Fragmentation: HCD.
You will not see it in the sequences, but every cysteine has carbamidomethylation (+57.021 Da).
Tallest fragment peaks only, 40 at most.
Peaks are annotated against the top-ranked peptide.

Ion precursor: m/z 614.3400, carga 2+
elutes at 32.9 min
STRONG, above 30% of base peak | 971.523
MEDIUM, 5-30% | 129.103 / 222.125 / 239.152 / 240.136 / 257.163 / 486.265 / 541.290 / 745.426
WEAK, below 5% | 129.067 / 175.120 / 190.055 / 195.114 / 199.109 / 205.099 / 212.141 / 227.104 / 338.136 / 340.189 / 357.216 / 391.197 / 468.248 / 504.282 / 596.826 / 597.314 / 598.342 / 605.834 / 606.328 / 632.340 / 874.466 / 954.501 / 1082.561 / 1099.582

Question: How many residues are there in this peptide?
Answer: It has 10 residues.

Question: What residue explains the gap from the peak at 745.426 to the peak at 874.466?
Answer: For a gap of 129.040, the match is glutamate (E), with residue mass 129.043.

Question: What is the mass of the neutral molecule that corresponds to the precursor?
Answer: 1226.665 Da. Working: subtract the proton mass 1.00728 from the m/z, then multiply by 2.

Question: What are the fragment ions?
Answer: y1 +R at 175.120 | y3 +SE at 391.197 | y4 +I at 504.282 | y5 +Q at 632.340 | y6 +L at 745.426 | y7 +E at 874.466 | y8 +P at 971.523 | y8 2+ at 486.265 | y9 +Q at 1099.582 | b2 +KQ at 257.163 | y8-NH3 at 954.501 | y9-NH3 at 1082.561 | y9-H2O 2+ at 541.290 | b2-H2O at 239.152 | b2-NH3 at 240.136 | precursor-NH3 2+ at 605.834 | internal PE-CO at 199.109 | internal PE at 227.104 | internal PEL at 340.189 | internal QPEL at 468.248

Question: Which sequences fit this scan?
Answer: KQPELQISER (confidence 0.99)

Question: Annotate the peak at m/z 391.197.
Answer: It is y3 at m/z 391.197: the last 3 residues (SER), charge 1+.

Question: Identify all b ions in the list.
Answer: b2.